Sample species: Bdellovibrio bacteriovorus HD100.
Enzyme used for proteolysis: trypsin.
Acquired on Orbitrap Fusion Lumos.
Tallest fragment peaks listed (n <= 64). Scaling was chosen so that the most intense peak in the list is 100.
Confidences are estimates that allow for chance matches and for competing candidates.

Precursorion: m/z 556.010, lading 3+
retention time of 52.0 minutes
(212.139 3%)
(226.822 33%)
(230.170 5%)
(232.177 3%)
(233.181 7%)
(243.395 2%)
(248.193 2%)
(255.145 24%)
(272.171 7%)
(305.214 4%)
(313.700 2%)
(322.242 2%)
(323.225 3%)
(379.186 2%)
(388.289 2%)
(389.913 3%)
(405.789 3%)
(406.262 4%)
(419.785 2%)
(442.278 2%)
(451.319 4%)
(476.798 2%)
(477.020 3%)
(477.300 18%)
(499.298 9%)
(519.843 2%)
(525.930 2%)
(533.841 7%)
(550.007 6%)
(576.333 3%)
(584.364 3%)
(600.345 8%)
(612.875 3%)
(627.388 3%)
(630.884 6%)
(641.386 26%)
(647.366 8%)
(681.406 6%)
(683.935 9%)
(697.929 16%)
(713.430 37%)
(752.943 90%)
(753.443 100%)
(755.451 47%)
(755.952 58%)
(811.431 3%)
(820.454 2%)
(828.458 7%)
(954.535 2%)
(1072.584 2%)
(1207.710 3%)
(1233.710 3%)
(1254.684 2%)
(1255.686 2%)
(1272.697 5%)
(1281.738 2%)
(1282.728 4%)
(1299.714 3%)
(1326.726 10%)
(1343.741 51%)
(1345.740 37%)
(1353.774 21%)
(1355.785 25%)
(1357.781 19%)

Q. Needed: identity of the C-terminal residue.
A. The residue is arginine (R).

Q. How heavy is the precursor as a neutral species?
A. Mass (neutral) 1665.008 Da, computed as (m/z − 1.00728) × 3.

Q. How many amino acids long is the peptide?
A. Its length is 10 residues.

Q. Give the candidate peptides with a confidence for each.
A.
1. [TMTpro]-TK[TMTpro]DITGGLPR, probability 99%

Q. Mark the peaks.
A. 272.171 y2; 442.278 y4; 499.298 y5; 600.345 y6; 713.430 y7; 828.458 y8; 630.884 y9^2; 406.262 b1; 419.785 b2^2; 477.300 b3^2; 533.841 b4^2; 584.364 b5^2; 612.875 b6^2; 641.386 b7^2; 697.929 b8^2; 255.145 y2-17; 811.431 y8-17; 1207.710 b6-17; 550.007 p-18^3; 305.214 tag ion